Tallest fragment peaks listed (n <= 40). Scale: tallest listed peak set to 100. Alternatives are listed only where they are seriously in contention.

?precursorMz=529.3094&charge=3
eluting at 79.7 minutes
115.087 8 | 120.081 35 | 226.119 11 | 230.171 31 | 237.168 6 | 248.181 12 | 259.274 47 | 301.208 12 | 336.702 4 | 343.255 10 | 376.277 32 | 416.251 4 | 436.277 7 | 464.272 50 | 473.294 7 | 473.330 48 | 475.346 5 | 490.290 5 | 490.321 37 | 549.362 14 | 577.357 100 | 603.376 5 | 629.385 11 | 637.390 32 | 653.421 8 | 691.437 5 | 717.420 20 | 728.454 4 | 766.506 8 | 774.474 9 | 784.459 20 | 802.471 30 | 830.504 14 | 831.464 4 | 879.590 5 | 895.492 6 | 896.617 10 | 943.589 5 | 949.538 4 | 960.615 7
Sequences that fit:
1. (+229.16)-AYLPQFFNK(+229.16) [99%]
Modified residues: a TMT 6/10/11-plex tag on the N-terminus and a TMT 6/10/11-plex tag on K9
Chemical formula: C72[13C]8H118N14[15N]2O17
Theoretical neutral mass: 1584.9070 Da
Mass error: -0.4 ppm
Share of listed intensity explained: 63%
Backbone bonds with an ion: 7 of 8
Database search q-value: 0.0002
From protein: Probable 6-phospho-beta-glucosidase (licH, P46320)
Location: 431-439
Species: Bacillus subtilis
Stretches of unproven order: P4-Q5
Annotated peaks:
115.087 8 n/a | 120.081 35 immonium F | 226.119 11 internal PQ | 230.171 31 cleaved tag | 237.168 6 n/a | 248.181 12 n/a | 259.274 47 n/a | 301.208 12 b1 | 336.702 4 n/a | 343.255 10 n/a | 376.277 32 y1 | 416.251 4 n/a | 436.277 7 a2 | 464.272 50 b2 | 473.294 7 y2-NH3 | 473.330 48 n/a | 475.346 5 n/a | 490.290 5 n/a | 490.321 37 y2 | 549.362 14 a3 | 577.357 100 b3 | 603.376 5 n/a | 629.385 11 n/a | 637.390 32 y3 | 653.421 8 n/a | 691.437 5 n/a | 717.420 20 n/a | 728.454 4 n/a | 766.506 8 n/a | 774.474 9 a5 | 784.459 20 y4 | 802.471 30 b5 | 830.504 14 n/a | 831.464 4 n/a | 879.590 5 n/a | 895.492 6 y5-NH3 | 896.617 10 n/a | 943.589 5 n/a | 949.538 4 b6 | 960.615 7 n/a

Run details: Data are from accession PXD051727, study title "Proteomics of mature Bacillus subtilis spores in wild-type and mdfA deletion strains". The biological material was derived from Bacillus subtilis PY79. The sample: strain: PY79; material: mature spores; extract: high pH reversed-phase peptide fraction; fraction: 8. The peptides result from digestion with trypsin. Acquisition was done on Orbitrap Fusion.